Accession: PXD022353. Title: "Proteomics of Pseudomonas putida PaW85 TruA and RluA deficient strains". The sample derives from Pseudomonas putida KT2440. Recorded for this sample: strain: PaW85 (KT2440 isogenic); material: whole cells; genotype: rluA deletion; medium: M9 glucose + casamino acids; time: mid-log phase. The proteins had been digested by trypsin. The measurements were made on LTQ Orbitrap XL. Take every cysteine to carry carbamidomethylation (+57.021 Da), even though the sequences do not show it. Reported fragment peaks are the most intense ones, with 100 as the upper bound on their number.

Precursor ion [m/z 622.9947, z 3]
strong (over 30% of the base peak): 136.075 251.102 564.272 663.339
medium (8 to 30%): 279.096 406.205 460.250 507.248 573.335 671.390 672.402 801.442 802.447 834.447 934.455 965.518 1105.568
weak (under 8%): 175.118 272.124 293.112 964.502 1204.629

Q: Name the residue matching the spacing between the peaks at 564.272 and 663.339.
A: Observed 99.067, residue mass 99.068, matched to valine (V).

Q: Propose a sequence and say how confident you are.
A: AKGFPVAYVGDVVGTGSSR
ID confidence: 0.99

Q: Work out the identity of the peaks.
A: 136.075 (imm. Y); 175.118 (y1); 272.124 (int VGD); 406.205 (y4); 507.248 (y5); 564.272 (y6); 663.339 (y7); 671.390 (b7); 834.447 (b8); 934.455 (y10); 1105.568 (b11); 1204.629 (b12)
Probably co-isolated: DYYEVLGVER/2 at m/z 621.80, with 279.096 (b2); 460.250 (y4); 573.335 (y5); 672.402 (y6); 801.442 (y7); 964.502 (y8)